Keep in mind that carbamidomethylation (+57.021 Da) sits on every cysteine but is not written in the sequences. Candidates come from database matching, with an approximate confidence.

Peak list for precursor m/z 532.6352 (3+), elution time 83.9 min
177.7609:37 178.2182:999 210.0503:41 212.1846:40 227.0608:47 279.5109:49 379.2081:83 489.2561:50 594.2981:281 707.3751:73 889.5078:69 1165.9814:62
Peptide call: K[GG]VLLSSFLSQFGR
Estimated confidence: very likely
Chemical formula: C73H118N20O20; Calculated monoisotopic mass: 1594.8831 Da; Precursor mass error: +0.4 ppm; Protein match: RNA 5'-monophosphate methyltransferase (BCDIN3D, Q7Z5W3); Observed mass: 1594.884 Da
Annotation:
177.7609 37 ?
178.2182 999 ?
210.0503 41 ?
212.1846 40 ?
227.0608 47 ?
279.5109 49 ?
379.2081 83 y3
489.2561 50 y4-H2O
594.2981 281 y5
707.3751 73 y6
889.5078 69 b7
1165.9814 62 ?

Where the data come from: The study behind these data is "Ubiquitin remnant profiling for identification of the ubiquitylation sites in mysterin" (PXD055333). The sample under study is from Homo sapiens. Digest: trypsin. Measured on Orbitrap Fusion Lumos (HCD).